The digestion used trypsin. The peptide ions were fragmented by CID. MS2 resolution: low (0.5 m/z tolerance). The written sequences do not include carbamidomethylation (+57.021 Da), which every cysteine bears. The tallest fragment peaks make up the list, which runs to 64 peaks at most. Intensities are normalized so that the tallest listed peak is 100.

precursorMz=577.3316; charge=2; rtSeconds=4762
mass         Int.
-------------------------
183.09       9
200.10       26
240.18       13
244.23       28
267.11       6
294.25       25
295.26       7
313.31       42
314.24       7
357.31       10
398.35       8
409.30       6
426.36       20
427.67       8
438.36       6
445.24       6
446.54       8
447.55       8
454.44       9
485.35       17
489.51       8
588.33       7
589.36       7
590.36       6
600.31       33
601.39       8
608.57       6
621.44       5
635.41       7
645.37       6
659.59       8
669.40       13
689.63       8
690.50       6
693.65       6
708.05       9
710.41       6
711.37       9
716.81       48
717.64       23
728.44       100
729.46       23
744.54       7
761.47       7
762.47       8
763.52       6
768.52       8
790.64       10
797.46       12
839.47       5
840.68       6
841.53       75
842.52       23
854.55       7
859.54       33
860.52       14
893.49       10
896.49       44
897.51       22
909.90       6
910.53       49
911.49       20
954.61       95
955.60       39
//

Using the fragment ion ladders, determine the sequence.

Since the precursor at m/z 577.3316 has charge 2+, its neutral mass is 1152.649 Da.

y series, C-terminal residue first, counted from water plus a proton (19.018):
y2 244.23: +225.21 = possibly K/Q + P (order not shown)
y3 357.31: +113.08 = L/I
y4 485.35: +128.04 = K/Q
y5 600.31: +114.96 = D
y6 728.44: +128.13 = K/Q
y7 841.53: +113.09 = L/I
y8 954.61: +113.08 = L/I
MH+ - last y ion: 199.05 = possibly A + K/Q (order not shown)

Starting from a proton (1.007), the b series reads from the N-terminus:
b2 200.10: +199.09 = possibly A + K/Q (order not shown)
b3 313.31: +113.21 = L/I
b4 426.36: +113.05 = L/I
b6 669.40: +243.04 = possibly D + K/Q, or E + N, or G + W, or R + S (order not shown)
b7 797.46: +128.06 = K/Q
b8 910.53: +113.07 = L/I
(MH+ - H2O) less the final b ion: 225.12 = possibly K/Q + P (order not shown)

That gives {199.09}LL(K/Q)D(K/Q)L{225.21}; these steps do not settle the rest. L is written for L/I.

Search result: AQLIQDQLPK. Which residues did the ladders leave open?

The gap of 199.09 is AQ, calculated 199.096.
The gap of 225.21 is PK, calculated 225.148.
The peptide's calculated mass is 1152.650 Da.

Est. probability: 0.99
Marked peaks:
244.23: y_2+
357.31: y_3+
485.35: y_4+
600.31: y_5+
728.44: y_6+
841.53: y_7+
954.61: y_8+
200.10: b_2+
313.31: b_3+
426.36: b_4+
669.40: b_6+
797.46: b_7+
910.53: b_8+
710.41: y_6-H2O+
711.37: y_6-NH3+
183.09: b_2-NH3+
409.30: b_4-NH3+
893.49: b_8-NH3+
398.35: a_4+
601.39: y_5+ M+1
729.46: y_6+ M+1
842.52: y_7+ M+1
911.49: b_8+ M+1
955.60: y_8+ M+1